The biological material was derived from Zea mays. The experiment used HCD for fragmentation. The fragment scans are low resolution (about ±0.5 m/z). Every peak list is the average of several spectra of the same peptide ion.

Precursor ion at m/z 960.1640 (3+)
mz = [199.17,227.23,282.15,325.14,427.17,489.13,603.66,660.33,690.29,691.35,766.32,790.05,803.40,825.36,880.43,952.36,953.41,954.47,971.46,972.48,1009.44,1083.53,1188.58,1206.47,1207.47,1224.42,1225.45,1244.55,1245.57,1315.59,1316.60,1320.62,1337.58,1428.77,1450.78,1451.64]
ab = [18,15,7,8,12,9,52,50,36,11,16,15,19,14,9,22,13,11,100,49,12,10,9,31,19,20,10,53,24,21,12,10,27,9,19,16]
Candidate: LPYYTQWGQSLLIAGSEPALGSWNVK
Confidence in the match: 90%
Alternative assignments: none
Mods: none; Calculated mass: 2877.4701 Da; Backbone bonds with an ion: 11 of 25; Order not shown by the fragments: L1-Q6, Q9-S10, G15-E17, P18-A19, G21-K26
Peak assignments:
690.29  y6
803.40  y7
971.46  y9
1244.55  y12
1315.59  y13
1428.77  y14
766.32  b6
952.36  b7
1009.44  b8
1224.42  b10
1337.58  b11
1450.78  b12
1083.53  y10-NH3
1206.47  b10-H2O
1320.62  b11-NH3
691.35  y6 isotope
972.48  y9 isotope
1225.45  b10 isotope
1245.57  y12 isotope
1316.60  y13 isotope
1451.64  b12 isotope